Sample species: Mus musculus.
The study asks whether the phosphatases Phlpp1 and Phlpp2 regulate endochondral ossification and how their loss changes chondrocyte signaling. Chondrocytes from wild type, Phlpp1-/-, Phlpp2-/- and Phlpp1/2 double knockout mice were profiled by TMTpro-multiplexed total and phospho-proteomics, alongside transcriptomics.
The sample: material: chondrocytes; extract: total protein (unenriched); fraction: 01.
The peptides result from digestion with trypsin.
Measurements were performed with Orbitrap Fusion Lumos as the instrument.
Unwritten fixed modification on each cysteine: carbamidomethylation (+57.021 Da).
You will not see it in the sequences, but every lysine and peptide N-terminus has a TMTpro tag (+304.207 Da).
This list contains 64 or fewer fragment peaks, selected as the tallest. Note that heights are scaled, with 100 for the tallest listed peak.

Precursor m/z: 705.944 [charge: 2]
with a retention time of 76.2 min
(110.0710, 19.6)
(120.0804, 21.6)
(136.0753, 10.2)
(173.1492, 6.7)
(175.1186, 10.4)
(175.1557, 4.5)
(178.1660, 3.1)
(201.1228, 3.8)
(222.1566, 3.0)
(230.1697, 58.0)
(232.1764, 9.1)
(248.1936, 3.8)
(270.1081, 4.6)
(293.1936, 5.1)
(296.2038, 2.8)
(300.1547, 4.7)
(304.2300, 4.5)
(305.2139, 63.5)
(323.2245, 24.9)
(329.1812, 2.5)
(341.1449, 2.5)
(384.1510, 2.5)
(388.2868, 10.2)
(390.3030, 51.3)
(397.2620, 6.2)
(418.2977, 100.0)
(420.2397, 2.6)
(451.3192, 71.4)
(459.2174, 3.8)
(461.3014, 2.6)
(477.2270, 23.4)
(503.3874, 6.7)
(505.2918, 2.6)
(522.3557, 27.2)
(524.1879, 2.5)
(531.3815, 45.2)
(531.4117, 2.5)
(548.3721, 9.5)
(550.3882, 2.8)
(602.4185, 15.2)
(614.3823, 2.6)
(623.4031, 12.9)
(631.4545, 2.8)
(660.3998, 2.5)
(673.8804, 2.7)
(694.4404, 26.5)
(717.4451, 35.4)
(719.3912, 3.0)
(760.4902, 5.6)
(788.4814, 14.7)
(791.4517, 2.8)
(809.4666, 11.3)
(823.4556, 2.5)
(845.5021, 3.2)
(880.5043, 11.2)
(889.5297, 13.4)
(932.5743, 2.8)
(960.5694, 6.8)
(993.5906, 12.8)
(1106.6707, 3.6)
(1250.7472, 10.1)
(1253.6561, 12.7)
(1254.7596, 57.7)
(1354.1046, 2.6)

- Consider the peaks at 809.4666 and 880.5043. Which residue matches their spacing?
  Observed difference: 71.0377. Matching residue: alanine (A). Residue mass: 71.0371.

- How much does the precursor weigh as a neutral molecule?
  1409.873 Da; that is (m/z − 1.00728) times 2.

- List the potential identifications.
  ILADATAK
Reliability: almost certain

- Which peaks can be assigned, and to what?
  b1 418.2977, y1 451.3192, cleaved tag 305.2139, a1 390.3030, b2 531.3815, b4 717.4451, y2 522.3557, y4 694.4404, b3 602.4185, b5 788.4814, b6 889.5297, y3 623.4031, y7 993.5906, y5 809.4666, y6 880.5043, b7 960.5694, a2 503.3874, a5 760.4902, internal LAD 300.1547, a7 932.5743, y5-H2O 791.4517

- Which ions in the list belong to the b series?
  b1, b2, b3, b4, b5, b6 and b7.

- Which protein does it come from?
  Talin-1 (Tln1, P26039), residues 862 to 869.